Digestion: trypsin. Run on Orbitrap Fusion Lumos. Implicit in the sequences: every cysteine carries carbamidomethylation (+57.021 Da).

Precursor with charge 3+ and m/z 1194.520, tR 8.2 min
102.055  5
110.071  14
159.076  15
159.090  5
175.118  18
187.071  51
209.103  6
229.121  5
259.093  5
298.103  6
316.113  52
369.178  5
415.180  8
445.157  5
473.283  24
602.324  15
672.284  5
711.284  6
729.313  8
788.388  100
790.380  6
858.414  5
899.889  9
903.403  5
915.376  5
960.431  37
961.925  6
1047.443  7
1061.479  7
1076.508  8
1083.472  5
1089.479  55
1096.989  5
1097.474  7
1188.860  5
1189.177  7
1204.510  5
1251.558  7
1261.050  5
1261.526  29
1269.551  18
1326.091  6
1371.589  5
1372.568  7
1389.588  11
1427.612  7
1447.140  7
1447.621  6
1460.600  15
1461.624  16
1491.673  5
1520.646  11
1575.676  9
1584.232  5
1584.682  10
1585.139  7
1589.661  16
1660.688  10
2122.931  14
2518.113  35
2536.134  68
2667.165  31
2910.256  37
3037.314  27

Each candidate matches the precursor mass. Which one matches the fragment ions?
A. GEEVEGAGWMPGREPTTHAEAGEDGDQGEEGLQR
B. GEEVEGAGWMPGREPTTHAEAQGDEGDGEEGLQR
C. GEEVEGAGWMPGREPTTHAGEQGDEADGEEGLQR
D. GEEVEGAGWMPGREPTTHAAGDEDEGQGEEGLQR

B, namely GEEVEGAGWMPGREPTTHAEAQGDEGDGEEGLQR. Matched b and y ions per candidate: 19 for A, 24 for B, 16 for C and 16 for D.

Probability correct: 99%
Interpreted peaks:
ion	m/z
y7	788.388
y24	2536.134
y10	1089.479
b3	316.113
b2	187.071
y9	960.431
y27	2910.256
y24-H2O	2518.113
y25	2667.165
y12	1261.526
y4	473.283
y1	175.118
y15	1589.661
a2	159.076
y14	1460.600
y5	602.324
imm(H)	110.071
y13	1389.588
y16	1660.688
y30-NH3²⁺	1575.676
b4	415.180
b8	729.313
b20²⁺	1061.479
y13-NH3	1372.568
y27-NH3²⁺	1447.140
b3-H2O	298.103
b8-H2O	711.284
internal-HA	209.103
b9	915.376
b21²⁺	1096.989
y11	1204.510
internal-EE	259.093
imm(W)	159.090
y8	903.403
imm(E)	102.055
p-NH3³⁺	1188.860
b7	672.284
y13-H2O	1371.589